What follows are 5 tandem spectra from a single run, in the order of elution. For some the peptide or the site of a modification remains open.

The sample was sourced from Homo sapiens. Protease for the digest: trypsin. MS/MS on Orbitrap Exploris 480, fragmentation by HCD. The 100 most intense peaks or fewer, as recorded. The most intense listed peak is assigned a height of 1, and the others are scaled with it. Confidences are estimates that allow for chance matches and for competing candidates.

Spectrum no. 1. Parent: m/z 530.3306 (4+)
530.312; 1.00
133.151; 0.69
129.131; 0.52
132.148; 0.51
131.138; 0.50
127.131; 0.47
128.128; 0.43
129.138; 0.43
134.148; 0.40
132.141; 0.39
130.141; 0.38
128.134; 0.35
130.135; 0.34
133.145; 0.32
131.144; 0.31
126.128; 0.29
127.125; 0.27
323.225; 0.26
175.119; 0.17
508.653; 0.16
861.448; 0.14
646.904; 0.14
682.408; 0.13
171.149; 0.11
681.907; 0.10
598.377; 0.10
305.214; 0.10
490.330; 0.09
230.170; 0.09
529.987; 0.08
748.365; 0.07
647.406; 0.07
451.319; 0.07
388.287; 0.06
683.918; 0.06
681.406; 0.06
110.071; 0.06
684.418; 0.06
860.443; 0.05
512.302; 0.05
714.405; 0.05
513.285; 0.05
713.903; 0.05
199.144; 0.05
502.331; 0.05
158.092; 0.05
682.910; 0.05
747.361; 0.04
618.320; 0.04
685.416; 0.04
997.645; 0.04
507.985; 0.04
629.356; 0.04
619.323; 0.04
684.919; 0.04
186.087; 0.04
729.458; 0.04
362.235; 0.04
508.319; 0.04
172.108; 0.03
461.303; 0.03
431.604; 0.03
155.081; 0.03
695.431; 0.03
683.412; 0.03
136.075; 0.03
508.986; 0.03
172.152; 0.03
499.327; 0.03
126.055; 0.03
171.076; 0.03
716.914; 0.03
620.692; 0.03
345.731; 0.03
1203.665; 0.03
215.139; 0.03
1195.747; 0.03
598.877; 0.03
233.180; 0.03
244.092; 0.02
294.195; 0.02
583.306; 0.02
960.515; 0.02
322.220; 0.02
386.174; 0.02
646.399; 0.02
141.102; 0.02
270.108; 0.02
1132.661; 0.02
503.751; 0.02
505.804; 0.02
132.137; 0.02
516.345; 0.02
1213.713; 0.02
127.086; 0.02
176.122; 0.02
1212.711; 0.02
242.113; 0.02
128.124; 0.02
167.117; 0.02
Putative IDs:
#1 K[TMTpro]GPAAPPPTPVK[TMTpro]PPR (80%)
#2 [TMTpro]-KGPAAPPPTPVK[TMTpro]PPR (10%)
Interpreted peaks (best match): 175.119 y1 | 997.645 y6 | 499.327 y6++ | 1195.747 y8 | 598.377 y8++ | 646.904 y9++ | 431.604 y9+++ | 695.431 y10++ | 490.330 b2 | 294.195 b3++ | 729.458 b5 | 158.092 y1-NH3 | 305.214 tag ion | 126.128 reporter ion | 127.125 reporter ion | 127.131 reporter ion | 128.124 reporter ion | 128.128 reporter ion | 128.134 reporter ion | 129.131 reporter ion | 129.138 reporter ion | 130.135 reporter ion | 130.141 reporter ion | 131.138 reporter ion | 131.144 reporter ion | 132.137 reporter ion | 132.141 reporter ion | 132.148 reporter ion | 133.145 reporter ion | 133.151 reporter ion | 134.148 reporter ion | 176.122 y1 isotope | 598.877 y8++ isotope | 647.406 y9++ isotope

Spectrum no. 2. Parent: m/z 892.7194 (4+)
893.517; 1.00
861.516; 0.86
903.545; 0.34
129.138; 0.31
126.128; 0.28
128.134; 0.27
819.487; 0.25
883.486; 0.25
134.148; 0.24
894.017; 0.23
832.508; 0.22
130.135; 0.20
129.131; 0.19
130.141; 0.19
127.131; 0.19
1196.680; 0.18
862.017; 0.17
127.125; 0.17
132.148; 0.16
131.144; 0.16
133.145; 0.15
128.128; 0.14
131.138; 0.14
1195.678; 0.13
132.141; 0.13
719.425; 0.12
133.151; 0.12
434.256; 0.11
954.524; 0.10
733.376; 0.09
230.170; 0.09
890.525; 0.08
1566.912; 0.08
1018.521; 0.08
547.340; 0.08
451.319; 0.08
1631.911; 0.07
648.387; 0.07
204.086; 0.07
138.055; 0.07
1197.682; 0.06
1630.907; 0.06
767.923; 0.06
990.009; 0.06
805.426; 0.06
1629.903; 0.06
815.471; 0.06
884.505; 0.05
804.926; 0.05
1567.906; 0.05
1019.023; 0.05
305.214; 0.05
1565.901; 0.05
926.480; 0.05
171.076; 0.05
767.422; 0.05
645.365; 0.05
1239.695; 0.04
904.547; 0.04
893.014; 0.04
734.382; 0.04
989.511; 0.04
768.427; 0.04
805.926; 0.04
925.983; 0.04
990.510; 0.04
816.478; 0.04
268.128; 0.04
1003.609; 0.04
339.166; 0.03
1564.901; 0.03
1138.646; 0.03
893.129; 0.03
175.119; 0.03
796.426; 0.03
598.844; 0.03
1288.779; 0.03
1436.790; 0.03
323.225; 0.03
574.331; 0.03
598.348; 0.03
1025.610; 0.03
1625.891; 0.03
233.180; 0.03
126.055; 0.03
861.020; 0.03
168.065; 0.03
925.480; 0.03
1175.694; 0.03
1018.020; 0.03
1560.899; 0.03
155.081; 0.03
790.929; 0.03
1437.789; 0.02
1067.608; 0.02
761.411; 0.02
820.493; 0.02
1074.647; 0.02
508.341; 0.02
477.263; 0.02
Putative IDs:
#1 [TMTpro]-GDAGQP[Oxidation]GEK[TMTpro]GSP[Oxidation]GAQGPP[Oxidation]GAP[Oxidation]GPLGIAGITGAR (35%)
Interpreted peaks: 175.119 y1 | 574.331 y6 | 645.365 y7 | 815.471 y9 | 1025.610 y11 | 1195.678 y13 | 598.348 y13++ | 1436.790 y16 | 767.422 y17++ | 477.263 b2 | 733.376 b5 | 761.411 b10++ | 804.926 b11++ | 925.480 b14++ | 989.511 b15++ | 1018.020 b16++ | 305.214 tag ion | 126.128 reporter ion | 127.125 reporter ion | 127.131 reporter ion | 128.128 reporter ion | 128.134 reporter ion | 129.131 reporter ion | 129.138 reporter ion | 130.135 reporter ion | 130.141 reporter ion | 131.138 reporter ion | 131.144 reporter ion | 132.141 reporter ion | 132.148 reporter ion | 133.145 reporter ion | 133.151 reporter ion | 134.148 reporter ion | 598.844 y13++ isotope | 734.382 b5 isotope | 767.923 y17++ isotope | 768.427 y17++ 2nd isotope | 805.426 b11++ isotope | 805.926 b11++ 2nd isotope | 816.478 y9 isotope | 925.983 b14++ isotope | 926.480 b14++ 2nd isotope | 990.009 b15++ isotope | 990.510 b15++ 2nd isotope | 1196.680 y13 isotope | 1197.682 y13 2nd isotope | 1437.789 y16 isotope

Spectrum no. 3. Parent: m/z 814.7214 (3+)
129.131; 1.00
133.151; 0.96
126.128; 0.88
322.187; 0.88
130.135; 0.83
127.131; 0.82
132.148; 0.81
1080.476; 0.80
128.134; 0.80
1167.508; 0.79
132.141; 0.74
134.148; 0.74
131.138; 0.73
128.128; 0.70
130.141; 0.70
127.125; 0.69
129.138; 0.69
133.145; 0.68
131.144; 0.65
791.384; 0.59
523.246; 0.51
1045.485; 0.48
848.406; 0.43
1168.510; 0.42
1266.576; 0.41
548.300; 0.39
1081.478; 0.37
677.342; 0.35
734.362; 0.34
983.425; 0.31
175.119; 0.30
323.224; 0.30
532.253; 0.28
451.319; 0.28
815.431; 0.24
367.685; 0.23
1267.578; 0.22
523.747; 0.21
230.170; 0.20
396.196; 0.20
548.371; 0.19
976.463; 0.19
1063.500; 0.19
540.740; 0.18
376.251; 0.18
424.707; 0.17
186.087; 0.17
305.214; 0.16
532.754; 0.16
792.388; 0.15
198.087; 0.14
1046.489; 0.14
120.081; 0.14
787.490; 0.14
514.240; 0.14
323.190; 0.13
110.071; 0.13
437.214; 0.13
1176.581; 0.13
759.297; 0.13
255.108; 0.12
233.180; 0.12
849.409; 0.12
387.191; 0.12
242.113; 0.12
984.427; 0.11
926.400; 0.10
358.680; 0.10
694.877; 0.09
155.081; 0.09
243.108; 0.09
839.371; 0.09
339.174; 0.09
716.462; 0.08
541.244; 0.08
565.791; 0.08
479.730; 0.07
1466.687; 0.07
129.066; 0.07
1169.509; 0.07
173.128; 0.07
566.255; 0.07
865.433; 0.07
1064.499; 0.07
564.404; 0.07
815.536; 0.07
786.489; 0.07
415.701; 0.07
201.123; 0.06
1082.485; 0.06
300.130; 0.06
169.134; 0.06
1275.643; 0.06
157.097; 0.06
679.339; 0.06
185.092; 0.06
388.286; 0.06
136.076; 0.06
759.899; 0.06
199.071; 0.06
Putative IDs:
#1 [TMTpro]-AGDEGGGQSLVSPGSC[Carbamidomethyl]LEDFR (99%)
Interpreted peaks: 175.119 y1 | 322.187 y2 | 437.214 y3 | 566.255 y4 | 679.339 y5 | 839.371 y6 | 926.400 y7 | 983.425 y8 | 1080.476 y9 | 540.740 y9++ | 1167.508 y10 | 1266.576 y11 | 1466.687 y13 | 376.251 b1 | 548.300 b3 | 677.342 b4 | 734.362 b5 | 791.384 b6 | 848.406 b7 | 976.463 b8 | 1063.500 b9 | 1176.581 b10 | 1275.643 b11 | 1045.485 b9-H2O | 155.081 internal-PG | 157.097 internal-SP-CO | 173.128 internal-SL-CO | 185.092 internal-SP | 186.087 internal-GQ | 201.123 internal-SL | 242.113 internal-SPG | 243.108 internal-GGQ | 300.130 internal-GGGQ | 120.081 imm. F | 305.214 tag ion | 126.128 reporter ion | 127.125 reporter ion | 127.131 reporter ion | 128.128 reporter ion | 128.134 reporter ion | 129.131 reporter ion | 129.138 reporter ion | 130.135 reporter ion | 130.141 reporter ion | 131.138 reporter ion | 131.144 reporter ion | 132.141 reporter ion | 132.148 reporter ion | 133.145 reporter ion | 133.151 reporter ion | 134.148 reporter ion | 323.190 y2 isotope | 541.244 y9++ isotope | 792.388 b6 isotope | 849.409 b7 isotope | 984.427 y8 isotope | 1046.489 b9-H2O isotope | 1064.499 b9 isotope | 1081.478 y9 isotope | 1082.485 y9 2nd isotope | 1168.510 y10 isotope | 1169.509 y10 2nd isotope | 1267.578 y11 isotope

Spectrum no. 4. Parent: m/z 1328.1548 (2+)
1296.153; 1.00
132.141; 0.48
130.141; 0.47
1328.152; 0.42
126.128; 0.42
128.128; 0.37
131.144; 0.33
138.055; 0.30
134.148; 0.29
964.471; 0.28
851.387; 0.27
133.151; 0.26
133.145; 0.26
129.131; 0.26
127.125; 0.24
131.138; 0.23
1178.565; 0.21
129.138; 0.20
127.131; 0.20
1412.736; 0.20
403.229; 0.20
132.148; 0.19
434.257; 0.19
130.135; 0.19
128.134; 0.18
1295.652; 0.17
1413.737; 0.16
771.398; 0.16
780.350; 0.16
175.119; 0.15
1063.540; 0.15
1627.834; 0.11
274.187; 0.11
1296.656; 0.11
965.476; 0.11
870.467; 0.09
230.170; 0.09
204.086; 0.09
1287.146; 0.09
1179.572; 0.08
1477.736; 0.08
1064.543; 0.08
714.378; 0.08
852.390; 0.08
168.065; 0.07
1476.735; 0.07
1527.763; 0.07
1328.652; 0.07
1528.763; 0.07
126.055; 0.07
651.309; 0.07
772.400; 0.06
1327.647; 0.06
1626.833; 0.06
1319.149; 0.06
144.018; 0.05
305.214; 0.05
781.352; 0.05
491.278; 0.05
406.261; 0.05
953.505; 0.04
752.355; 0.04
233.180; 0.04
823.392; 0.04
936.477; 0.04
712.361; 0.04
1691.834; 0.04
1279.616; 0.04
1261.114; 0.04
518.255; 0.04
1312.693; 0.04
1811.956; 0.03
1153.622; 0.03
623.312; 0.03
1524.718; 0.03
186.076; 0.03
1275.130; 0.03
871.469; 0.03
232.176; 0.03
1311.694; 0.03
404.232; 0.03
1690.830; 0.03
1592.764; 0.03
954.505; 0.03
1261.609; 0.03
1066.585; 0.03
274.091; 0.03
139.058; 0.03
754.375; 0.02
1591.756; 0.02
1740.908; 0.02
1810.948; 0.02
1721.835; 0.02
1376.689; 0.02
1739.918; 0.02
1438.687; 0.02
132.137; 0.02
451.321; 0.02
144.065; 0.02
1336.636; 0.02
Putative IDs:
#1 [TMTpro]-EGC[Carbamidomethyl]EAIVDTGTSLM[Oxidation]VGPVDEVR selected as M+1 (99%)
Interpreted peaks: 175.119 y1 | 274.187 y2 | 403.229 y3 | 518.255 y4 | 714.378 y6 | 771.398 y7 | 870.467 y8 | 1476.735 y14 | 1591.756 y15 | 1690.830 y16 | 434.257 b1 | 491.278 b2 | 651.309 b3 | 780.350 b4 | 851.387 b5 | 964.471 b6 | 1063.540 b7 | 1178.565 b8 | 1279.616 b9 | 1336.636 b10 | 1524.718 b12 | 754.375 y7-NH3 | 953.505 y9-CH4SO | 1066.585 y10-CH4SO | 1153.622 y11-CH4SO | 1311.694 y13-CH4SO | 1412.736 y14-CH4SO | 1527.763 y15-CH4SO | 1626.833 y16-CH4SO | 1739.918 y17-CH4SO | 1810.948 y18-CH4SO | 406.261 a1 | 623.312 a3 | 752.355 a4 | 823.392 a5 | 936.477 a6 | 1295.652 precursor-CH4SO++ | 1319.149 precursor-NH3++ | 1327.647 precursor++ | 305.214 tag ion | 126.128 reporter ion | 127.125 reporter ion | 127.131 reporter ion | 128.128 reporter ion | 128.134 reporter ion | 129.131 reporter ion | 129.138 reporter ion | 130.135 reporter ion | 130.141 reporter ion | 131.138 reporter ion | 131.144 reporter ion | 132.137 reporter ion | 132.141 reporter ion | 132.148 reporter ion | 133.145 reporter ion | 133.151 reporter ion | 134.148 reporter ion | 404.232 y3 isotope | 772.400 y7 isotope | 781.352 b4 isotope | 852.390 b5 isotope | 871.469 y8 isotope | 954.505 y9-CH4SO isotope | 965.476 b6 isotope | 1064.543 b7 isotope | 1179.572 b8 isotope | 1296.153 precursor-CH4SO++ isotope | 1296.656 precursor-CH4SO++ 2nd isotope | 1312.693 y13-CH4SO isotope | 1328.152 precursor++ isotope | 1328.652 precursor++ 2nd isotope | 1413.737 y14-CH4SO isotope | 1477.736 y14 isotope | 1528.763 y15-CH4SO isotope | 1592.764 y15 isotope | 1627.834 y16-CH4SO isotope | 1691.834 y16 isotope | 1740.908 y17-CH4SO isotope | 1811.956 y18-CH4SO isotope

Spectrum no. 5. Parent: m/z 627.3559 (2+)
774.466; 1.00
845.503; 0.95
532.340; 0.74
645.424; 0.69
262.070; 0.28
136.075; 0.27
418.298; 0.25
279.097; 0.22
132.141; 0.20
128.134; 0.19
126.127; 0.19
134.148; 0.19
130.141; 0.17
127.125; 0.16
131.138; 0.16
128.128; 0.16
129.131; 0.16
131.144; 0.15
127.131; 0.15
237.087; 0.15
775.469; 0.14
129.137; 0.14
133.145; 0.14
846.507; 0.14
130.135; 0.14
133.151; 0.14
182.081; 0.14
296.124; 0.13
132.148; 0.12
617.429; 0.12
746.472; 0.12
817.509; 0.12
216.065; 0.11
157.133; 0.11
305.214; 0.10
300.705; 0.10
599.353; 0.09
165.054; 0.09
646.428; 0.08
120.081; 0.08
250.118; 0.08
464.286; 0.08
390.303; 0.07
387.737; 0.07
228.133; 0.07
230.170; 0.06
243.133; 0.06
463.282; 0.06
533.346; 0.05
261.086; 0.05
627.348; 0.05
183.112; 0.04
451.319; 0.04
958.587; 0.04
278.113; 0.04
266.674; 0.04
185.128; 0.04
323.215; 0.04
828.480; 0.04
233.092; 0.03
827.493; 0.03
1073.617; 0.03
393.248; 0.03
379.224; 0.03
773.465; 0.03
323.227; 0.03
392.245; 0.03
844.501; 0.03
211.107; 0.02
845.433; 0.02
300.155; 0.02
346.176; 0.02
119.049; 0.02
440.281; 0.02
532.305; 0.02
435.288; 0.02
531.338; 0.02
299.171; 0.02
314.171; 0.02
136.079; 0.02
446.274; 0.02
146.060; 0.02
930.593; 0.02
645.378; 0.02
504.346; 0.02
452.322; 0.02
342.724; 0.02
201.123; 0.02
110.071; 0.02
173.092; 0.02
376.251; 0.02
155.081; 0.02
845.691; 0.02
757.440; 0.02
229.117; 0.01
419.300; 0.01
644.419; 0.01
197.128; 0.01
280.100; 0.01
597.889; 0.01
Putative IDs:
#1 [TMTpro]-LNLEAINY (99%)
Interpreted peaks: 182.081 y1 | 296.124 y2 | 418.298 b1 | 532.340 b2 | 645.424 b3 | 774.466 b4 | 845.503 b5 | 958.587 b6 | 278.113 y2-H2O | 279.097 y2-NH3 | 757.440 b4-NH3 | 827.493 b5-H2O | 828.480 b5-NH3 | 390.303 a1 | 504.346 a2 | 617.429 a3 | 746.472 a4 | 817.509 a5 | 930.593 a6 | 157.133 internal-AI-CO | 185.128 internal-AI | 228.133 internal-NL | 243.133 internal-LE | 299.171 internal-AIN | 314.171 internal-LEA | 136.075 imm. Y | 305.214 tag ion | 126.127 reporter ion | 127.125 reporter ion | 127.131 reporter ion | 128.128 reporter ion | 128.134 reporter ion | 129.131 reporter ion | 129.137 reporter ion | 130.135 reporter ion | 130.141 reporter ion | 131.138 reporter ion | 131.144 reporter ion | 132.141 reporter ion | 132.148 reporter ion | 133.145 reporter ion | 133.151 reporter ion | 134.148 reporter ion | 280.100 y2-NH3 isotope | 419.300 b1 isotope | 533.346 b2 isotope | 646.428 b3 isotope | 775.469 b4 isotope | 846.507 b5 isotope